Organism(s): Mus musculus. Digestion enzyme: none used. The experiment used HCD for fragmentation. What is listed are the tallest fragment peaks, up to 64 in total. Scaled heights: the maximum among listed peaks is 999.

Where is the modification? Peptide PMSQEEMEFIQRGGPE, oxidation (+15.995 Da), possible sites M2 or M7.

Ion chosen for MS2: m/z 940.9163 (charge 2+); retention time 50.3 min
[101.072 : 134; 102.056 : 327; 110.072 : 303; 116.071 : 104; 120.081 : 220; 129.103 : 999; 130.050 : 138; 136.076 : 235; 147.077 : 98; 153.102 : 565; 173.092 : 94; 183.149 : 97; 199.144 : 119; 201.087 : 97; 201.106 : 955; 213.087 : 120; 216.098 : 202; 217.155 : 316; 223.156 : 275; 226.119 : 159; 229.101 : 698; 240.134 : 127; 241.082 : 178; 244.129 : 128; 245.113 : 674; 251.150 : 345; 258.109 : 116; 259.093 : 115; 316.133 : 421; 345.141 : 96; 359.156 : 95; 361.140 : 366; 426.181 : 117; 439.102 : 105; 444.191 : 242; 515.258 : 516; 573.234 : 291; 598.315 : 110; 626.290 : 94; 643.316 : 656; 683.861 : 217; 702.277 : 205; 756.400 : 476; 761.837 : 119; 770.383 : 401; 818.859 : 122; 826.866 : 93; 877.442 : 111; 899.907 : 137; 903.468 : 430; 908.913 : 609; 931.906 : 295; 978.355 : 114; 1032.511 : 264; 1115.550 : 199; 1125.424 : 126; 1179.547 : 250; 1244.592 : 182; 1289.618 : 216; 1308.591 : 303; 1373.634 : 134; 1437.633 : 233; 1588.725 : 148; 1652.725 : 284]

It is M7, and not M2, that fits b_2 at 229.101, b_3 at 316.133 and y_11 at 1308.591. The modification is on M7: PMSQEEM(ox)EFIQRGGPE.

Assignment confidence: 99%
Fragment matches: 245.113 = y_2, 359.156 = y_4, 515.258 = y_5, 643.316 = y_6, 756.400 = y_7, 903.468 = y_8, 1032.511 = y_9, 1179.547 = y_10, 1308.591 = y_11, 1437.633 = y_12, 1652.725 = y_14, 826.866 = y_14^2, 229.101 = b_2, 316.133 = b_3, 444.191 = b_4, 573.234 = b_5, 702.277 = b_6, 978.355 = b_8, 1125.424 = b_9, 761.837 = b_12^2, 818.859 = b_14^2, 130.050 = y_1-18, 626.290 = y_6-17, 1115.550 = y_10-64, 1244.592 = y_11-64, 1373.634 = y_12-64, 1588.725 = y_14-64, 426.181 = b_4-18, 201.106 = a_2, 908.913 = precursor-64^2, 931.906 = precursor-18^2, 216.098 = int(SQ), 241.082 = int(EE-18), 258.109 = int(QE), 259.093 = int(EE), 345.141 = int(SQE), 101.072 = imm(Q), 102.056 = imm(E), 120.081 = imm(F)